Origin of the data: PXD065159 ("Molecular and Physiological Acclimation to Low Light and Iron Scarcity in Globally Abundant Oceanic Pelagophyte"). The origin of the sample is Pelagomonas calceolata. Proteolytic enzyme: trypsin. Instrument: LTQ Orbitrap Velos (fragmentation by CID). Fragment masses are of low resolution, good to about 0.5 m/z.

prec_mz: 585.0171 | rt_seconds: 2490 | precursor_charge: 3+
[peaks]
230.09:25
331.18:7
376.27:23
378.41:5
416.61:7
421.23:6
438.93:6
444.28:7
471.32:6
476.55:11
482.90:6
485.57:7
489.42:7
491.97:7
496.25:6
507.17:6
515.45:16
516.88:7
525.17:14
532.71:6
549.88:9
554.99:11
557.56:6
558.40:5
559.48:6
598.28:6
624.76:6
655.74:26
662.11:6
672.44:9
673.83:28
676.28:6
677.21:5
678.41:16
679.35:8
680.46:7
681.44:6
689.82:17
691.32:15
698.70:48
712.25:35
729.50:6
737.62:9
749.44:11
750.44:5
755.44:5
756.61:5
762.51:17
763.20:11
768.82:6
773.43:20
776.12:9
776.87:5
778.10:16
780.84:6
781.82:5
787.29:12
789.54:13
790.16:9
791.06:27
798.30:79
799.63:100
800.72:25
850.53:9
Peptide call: (+229.16)-TLNGGTLTAYRK(+229.16) - 0.99
PTMs: a TMT 6/10/11-plex tag on the N-terminus and a TMT 6/10/11-plex tag on K12
Monoisotopic mass: 1752.0300 Da
Mass error: -0.3 ppm
Intensity explained: 24%
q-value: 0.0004
Observed mass: 1752.029 Da
Marked peaks: 331.18 b1, 376.27 y1, 444.28 b2, 515.45 y2-NH3, 655.74 y10 2+, 672.44 b5, 678.41 y3-NH3, 679.35 y3-NH3 M+1, 689.82 b11 2+, 712.25 y11 2+, 749.44 y4-NH3, 750.44 y4-NH3 M+1, 755.44 b6-H2O, 773.43 b6, 850.53 y5-NH3